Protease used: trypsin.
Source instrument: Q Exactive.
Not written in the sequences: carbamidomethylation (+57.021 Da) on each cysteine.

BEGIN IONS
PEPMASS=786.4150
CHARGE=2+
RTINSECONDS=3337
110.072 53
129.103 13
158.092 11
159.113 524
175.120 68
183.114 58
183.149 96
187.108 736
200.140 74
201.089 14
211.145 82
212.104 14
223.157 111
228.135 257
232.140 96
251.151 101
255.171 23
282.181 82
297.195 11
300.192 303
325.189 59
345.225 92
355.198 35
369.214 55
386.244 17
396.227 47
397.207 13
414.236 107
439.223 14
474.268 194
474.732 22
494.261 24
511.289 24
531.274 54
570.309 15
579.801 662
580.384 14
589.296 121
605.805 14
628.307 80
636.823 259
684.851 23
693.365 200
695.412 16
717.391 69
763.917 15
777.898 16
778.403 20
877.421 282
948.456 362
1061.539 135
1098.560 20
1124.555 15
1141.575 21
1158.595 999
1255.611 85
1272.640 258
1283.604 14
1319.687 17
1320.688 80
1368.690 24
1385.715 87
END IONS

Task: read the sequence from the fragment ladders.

The neutral mass calculated from the precursor m/z 786.4150 and charge 2+ is 1570.815 Da.

y ladder (C-terminus first), start = water + proton (19.018):
y1 175.120: +156.102 = R
y2 232.140: +57.020 = G
y3 345.225: +113.085 = L/I
y4 474.268: +129.043 = E
y5 589.296: +115.028 = D
y6 717.391: +128.095 = K
y7 877.421: +160.030 = C(+57.02)
y8 948.456: +71.035 = A
y9 1061.539: +113.083 = L/I
y10 1158.595: +97.056 = P
y11 1272.640: +114.045 = N
y12 1385.715: +113.075 = L/I
Step from the last y ion to MH+: 186.11 = a mass that would fit S + V

From a start of one proton (1.007), the b ions read from the N-terminal end:
b2 187.108: +186.101 = a mass that would fit S + V
b3 300.192: +113.084 = L/I
b4 414.236: +114.044 = N
b5 511.289: +97.053 = P
b7 695.412: +184.123 = a mass that would fit A + L/I
b(n) 1098.560: +403.148 = an open gap

Reading, N- to C-terminus: [gap 186.101]LNPLACKDELGR (unresolved stretches are given as masses). Any L could be I.

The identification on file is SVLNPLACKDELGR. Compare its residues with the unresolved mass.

186.101 = SV (calculated 186.100)
The whole peptide comes to 1570.814 Da, against 1570.815 measured.

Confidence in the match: 99%
Matched peaks:
| m/z | ion |
|---|---|
| 1158.595 | y(10) |
| 187.108 | b(2) |
| 579.801 | y(10)++ |
| 159.113 | a(2) |
| 948.456 | y(8) |
| 300.192 | b(3) |
| 877.421 | y(7) |
| 636.823 | y(11)++ |
| 1272.640 | y(11) |
| 228.135 | int LN |
| 693.365 | y(12)++ |
| 474.268 | y(4) |
| 1061.539 | y(9) |
| 589.296 | y(5) |
| 414.236 | b(4) |
| 183.149 | int PL-CO |
| 232.140 | y(2) |
| 345.225 | y(3) |
| 1385.715 | y(12) |
| 1255.611 | y(11)-NH3 |
| 211.145 | int PL |
| 282.181 | b(3)-H2O |
| 628.307 | y(11)-NH3++ |
| 200.140 | int LN-CO |
| 717.391 | y(6) |
| 175.120 | y(1) |
| 325.189 | int LNP |
| 531.274 | y(9)++ |
| 396.227 | b(4)-H2O |
| 1368.690 | y(12)-NH3 |
| 511.289 | b(5) |
| 494.261 | b(5)-NH3 |
| 684.851 | y(12)-NH3++ |
| 474.732 | y(8)++ |
| 1141.575 | y(10)-NH3 |
| 1098.560 | b(10) |
| 778.403 | precursor-NH3++ iso1 |
| 777.898 | precursor-NH3++ |
| 695.412 | b(7) |
| 570.309 | int PLACK |
| 212.104 | int NP |
| 397.207 | b(4)-NH3 |
| 158.092 | y(1)-NH3 |